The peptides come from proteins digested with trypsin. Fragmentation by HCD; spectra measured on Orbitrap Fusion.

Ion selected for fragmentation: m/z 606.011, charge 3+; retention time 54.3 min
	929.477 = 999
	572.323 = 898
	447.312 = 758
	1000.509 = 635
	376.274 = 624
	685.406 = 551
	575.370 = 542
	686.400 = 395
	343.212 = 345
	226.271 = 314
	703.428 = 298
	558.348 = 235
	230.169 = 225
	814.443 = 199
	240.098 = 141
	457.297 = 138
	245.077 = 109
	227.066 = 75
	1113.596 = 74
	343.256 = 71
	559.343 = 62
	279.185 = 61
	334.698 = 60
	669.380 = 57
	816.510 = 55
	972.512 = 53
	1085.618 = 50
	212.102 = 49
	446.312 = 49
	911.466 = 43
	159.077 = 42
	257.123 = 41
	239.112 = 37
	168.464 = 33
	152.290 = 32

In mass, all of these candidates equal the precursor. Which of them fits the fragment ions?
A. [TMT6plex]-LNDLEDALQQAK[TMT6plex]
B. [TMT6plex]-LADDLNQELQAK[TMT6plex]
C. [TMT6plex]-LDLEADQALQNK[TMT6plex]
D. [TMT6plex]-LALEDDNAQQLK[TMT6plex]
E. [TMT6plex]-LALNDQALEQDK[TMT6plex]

The answer is [TMT6plex]-LNDLEDALQQAK[TMT6plex], option A. The counts of b and y ions that match are 13 for A, 4 for B, 2 for C, 4 for D and 2 for E.

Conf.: 0.99
Ion assignments:
376.274 → y1
447.312 → y2
575.370 → y3
703.428 → y4
816.510 → y5
343.256 → b1
457.297 → b2
572.323 → b3
685.406 → b4
814.443 → b5
929.477 → b6
1000.509 → b7
1113.596 → b8
558.348 → y3-NH3
686.400 → y4-NH3
911.466 → b6-H2O
972.512 → a7
227.066 → internal ED-H2O
245.077 → internal ED
257.123 → internal QQ
230.169 → intact tag